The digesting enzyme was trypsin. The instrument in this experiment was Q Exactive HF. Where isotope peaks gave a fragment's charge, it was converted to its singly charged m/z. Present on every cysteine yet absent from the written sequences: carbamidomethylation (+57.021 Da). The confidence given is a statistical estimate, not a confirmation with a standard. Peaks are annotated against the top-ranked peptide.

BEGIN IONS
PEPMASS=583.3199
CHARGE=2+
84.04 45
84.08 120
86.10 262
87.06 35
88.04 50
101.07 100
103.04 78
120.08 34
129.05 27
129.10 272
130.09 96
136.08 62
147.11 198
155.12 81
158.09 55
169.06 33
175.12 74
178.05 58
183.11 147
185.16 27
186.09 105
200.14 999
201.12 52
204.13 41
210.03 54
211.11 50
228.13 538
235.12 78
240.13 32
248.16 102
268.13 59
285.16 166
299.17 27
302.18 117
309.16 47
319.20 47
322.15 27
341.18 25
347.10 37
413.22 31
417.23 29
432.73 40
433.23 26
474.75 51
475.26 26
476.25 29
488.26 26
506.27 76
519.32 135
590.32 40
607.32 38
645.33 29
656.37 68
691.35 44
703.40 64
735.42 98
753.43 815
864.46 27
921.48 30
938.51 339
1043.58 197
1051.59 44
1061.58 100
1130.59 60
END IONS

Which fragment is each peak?
147.11 is y1, 248.16 is y2, 319.20 is y3, 519.32 is y5, 656.37 is y6, 753.43 is y7, 938.51 is y9, 1051.59 is y10, 228.13 is b2, 285.16 is b3, 413.22 is b4, 129.10 is y1-H2O, 130.09 is y1-NH3, 735.42 is y7-H2O, 864.46 is y8-NH3, 432.73 is y8-NH3^2+, 921.48 is y9-NH3, 211.11 is b2-NH3, 268.13 is b3-NH3, 87.06 is a1, 200.14 is a2, 158.09 is GQ-CO internal, 183.11 is SL-H2O internal, 186.09 is GQ internal, 201.12 is SL internal, 235.12 is PH internal, 299.17 is LGQ internal, 322.15 is PHS internal, 506.27 is PHSLA internal, 607.32 is PHSLAT internal, 84.04 is imm Q-NH3, 84.08 is imm K-NH3, 86.10 is imm L/I, 101.07 is imm Q

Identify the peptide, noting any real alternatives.
  NLGQPHSLATK: almost certain